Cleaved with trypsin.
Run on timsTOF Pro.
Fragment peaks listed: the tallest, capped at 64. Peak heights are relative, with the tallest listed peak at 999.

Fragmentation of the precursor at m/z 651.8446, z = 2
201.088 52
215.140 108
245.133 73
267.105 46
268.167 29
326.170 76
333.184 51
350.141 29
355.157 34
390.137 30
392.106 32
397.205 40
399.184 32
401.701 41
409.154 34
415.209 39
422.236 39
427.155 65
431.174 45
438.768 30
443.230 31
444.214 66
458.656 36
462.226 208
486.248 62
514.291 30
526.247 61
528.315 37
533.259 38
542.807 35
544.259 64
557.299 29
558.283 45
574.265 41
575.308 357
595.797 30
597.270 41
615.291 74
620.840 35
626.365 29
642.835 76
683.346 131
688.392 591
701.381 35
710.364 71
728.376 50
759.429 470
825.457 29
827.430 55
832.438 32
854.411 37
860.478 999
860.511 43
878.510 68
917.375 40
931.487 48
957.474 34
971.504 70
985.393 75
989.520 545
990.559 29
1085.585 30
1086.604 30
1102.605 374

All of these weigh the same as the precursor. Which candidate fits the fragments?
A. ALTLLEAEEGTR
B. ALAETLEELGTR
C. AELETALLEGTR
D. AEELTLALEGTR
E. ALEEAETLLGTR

The answer is C. Matched ions (b and y): 2 for A, 4 for B, 12 for C, 9 for D and 3 for E.

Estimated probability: 99%
Peak annotations:
- 333.18: y(3)
- 462.23: y(4)
- 575.31: y(5)
- 688.39: y(6)
- 759.43: y(7)
- 860.48: y(8)
- 989.52: y(9)
- 1102.61: y(10)
- 201.09: b(2)
- 544.26: b(5)
- 615.29: b(6)
- 728.38: b(7)
- 444.21: y(4)-H2O
- 557.30: y(5)-H2O
- 558.28: y(5)-NH3
- 971.50: y(9)-H2O
- 1085.59: y(10)-NH3
- 542.81: y(10)-H2O^2+
- 526.25: b(5)-H2O
- 710.36: b(7)-H2O
- 642.84: p-H2O^2+